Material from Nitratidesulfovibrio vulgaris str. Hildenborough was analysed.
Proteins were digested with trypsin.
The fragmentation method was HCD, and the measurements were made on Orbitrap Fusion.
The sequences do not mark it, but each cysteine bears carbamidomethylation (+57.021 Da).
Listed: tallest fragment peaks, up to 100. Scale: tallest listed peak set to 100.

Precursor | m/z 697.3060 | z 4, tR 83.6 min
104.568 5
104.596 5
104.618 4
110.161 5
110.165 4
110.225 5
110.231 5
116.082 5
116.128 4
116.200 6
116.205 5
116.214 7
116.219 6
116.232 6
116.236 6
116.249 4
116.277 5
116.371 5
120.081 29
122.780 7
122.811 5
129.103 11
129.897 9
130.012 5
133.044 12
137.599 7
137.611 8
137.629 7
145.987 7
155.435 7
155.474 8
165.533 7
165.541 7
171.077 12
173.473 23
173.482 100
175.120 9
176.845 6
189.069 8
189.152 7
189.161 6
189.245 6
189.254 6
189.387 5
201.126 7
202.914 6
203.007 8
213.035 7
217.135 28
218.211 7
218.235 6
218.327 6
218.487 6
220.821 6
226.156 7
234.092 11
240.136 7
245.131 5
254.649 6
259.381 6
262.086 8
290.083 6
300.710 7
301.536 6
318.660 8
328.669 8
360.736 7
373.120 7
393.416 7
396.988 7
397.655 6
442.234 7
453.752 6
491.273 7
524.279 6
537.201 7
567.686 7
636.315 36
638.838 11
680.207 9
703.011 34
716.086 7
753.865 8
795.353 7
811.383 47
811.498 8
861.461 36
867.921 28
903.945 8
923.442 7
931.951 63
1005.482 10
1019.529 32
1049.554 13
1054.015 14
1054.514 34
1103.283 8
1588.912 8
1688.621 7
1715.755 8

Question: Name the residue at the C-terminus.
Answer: Arginine [R].

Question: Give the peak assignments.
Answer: 175.120 (y1), 636.315 (y5), 318.660 (y5 2+), 861.461 (y7), 1019.529 (y9), 638.838 (y11 2+), 753.865 (y13 2+), 811.383 (y14 2+), 867.921 (y15 2+), 931.951 (y17 2+), 1005.482 (y18 2+), 1054.015 (y19 2+), 703.011 (y19 3+), 262.086 (b2), 680.207 (b5), 923.442 (y17-NH3 2+), 373.120 (b3-H2O), 133.044 (a1), 234.092 (a2), 120.081 (F immonium), 1054.514 (y19 2+ M+1)

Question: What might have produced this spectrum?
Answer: CTEECPFGALDDDEKGTPKPNYSR
Posterior probability: 0.99
Runners-up: none

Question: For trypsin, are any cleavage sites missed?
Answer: 1, namely after K15.